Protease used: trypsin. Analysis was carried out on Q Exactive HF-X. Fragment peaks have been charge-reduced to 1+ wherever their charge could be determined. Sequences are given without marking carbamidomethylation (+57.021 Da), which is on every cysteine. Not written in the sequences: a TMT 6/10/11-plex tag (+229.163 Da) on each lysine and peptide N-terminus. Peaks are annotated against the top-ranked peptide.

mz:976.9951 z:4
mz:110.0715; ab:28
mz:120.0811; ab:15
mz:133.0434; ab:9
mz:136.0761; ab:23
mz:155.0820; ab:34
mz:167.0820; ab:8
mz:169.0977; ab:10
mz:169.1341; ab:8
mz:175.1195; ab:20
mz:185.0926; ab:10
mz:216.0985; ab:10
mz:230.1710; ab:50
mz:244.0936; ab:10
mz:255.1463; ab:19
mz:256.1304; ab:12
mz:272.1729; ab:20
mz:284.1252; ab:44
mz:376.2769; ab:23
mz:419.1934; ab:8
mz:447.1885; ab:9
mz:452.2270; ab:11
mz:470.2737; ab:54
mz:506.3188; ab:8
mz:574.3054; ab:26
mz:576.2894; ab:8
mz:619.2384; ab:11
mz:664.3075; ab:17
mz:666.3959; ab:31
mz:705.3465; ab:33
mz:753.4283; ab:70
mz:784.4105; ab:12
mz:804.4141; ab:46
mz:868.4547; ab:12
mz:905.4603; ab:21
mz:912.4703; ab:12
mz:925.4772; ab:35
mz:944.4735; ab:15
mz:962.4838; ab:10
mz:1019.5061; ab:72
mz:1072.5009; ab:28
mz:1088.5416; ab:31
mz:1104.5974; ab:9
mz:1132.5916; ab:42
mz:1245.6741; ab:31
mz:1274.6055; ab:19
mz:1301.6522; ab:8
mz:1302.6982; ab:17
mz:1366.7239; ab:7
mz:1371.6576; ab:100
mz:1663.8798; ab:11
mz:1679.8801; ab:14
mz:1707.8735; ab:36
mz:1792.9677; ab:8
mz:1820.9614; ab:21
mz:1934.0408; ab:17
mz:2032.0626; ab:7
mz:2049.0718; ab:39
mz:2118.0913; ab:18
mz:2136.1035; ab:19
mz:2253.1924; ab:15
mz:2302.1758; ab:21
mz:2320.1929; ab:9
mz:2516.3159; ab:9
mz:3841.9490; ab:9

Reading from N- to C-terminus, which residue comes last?
Residue: arginine (R).

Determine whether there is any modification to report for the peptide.
No.

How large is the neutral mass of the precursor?
Neutral mass = 4 × (m/z − 1.00728) = 3903.951 Da.

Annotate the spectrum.
y1 +R 175.12, y2 +P 272.17, y4 +PT 470.27, y6 +PV 666.40, y7 +S 753.43, y8 +D 868.45, y9 +G 925.48, y10 +Y 1088.54, y12 +GE 1274.61, y13 +P 1371.66, b3 +SQE 574.31, b4 +M 705.35, b5 +V 804.41, b6 +T 905.46, b7 +G 962.48, b8 +G 1019.51, b9 +I 1132.59, b10 +L 1245.67, b11 +G 1302.70, b15 1707.87, b16 +L 1820.96, b17 +L 1934.04, b18 +D 2049.07, b19 +S 2136.10, b21 +PS 2320.19, y2-NH3 255.15, b7-H2O 944.47, b19-H2O 2118.09, b21-H2O 2302.18, b23-H2O 2516.32, a9 1104.60, a15 1679.88, a16 1792.97, internal GP 155.08, internal SP-H2O 167.08, internal SP 185.09, internal TGG 216.10, internal TPG 256.13, internal PGE 284.13, internal PGEY 447.19, internal PGEYGD 619.24, immonium H 110.07, immonium Y 136.08, tag ion 230.17

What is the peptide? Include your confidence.
SQEMVTGGILGPGNHLLDSPSLTPGEYGDSPVPTPR
Estimated confidence: 0.99

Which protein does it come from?
Chromodomain-helicase-DNA-binding protein 8 (CHD8, Q9HCK8), residues 2182 to 2217.

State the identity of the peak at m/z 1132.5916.
The peak at m/z 1132.5916 is the ion b9, which here means the first 9 residues (SQEMVTGGI), charge 1+.